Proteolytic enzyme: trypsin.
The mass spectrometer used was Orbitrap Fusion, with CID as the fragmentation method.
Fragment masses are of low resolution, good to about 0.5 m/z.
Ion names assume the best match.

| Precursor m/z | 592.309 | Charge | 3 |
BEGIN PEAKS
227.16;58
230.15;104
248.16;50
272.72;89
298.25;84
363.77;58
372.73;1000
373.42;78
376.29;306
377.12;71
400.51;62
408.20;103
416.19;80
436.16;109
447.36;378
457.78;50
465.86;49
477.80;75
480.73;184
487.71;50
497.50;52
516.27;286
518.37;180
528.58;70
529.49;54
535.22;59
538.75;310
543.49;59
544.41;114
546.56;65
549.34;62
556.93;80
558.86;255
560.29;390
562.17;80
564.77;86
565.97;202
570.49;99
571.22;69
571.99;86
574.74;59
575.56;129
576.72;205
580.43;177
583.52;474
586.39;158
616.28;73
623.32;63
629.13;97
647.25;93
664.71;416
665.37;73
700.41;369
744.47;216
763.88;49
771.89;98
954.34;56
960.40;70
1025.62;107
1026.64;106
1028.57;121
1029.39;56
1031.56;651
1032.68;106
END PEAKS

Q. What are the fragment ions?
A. y5++ at 372.73, y1 at 376.29, y1 13C at 377.12, y6++ at 408.20, a2 or b5++ at 416.19, y2 at 447.36, b6++ at 480.73, b7++ at 516.27, y3 at 518.37, b8++ at 564.77, p-H2O+++ at 586.39, b10++ at 664.71, b11++ at 700.41, y5 at 744.47, b6 at 960.40, b7 at 1031.56, b7 13C at 1032.68

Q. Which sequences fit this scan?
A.
1. (tmt)-VDEEEEAPEAAK(tmt) [0.99]

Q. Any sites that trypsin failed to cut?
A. Zero missed sites.

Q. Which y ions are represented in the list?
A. y1, y2, y3, y5 and y6.

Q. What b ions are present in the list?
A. b6, b7, b8, b10 and b11.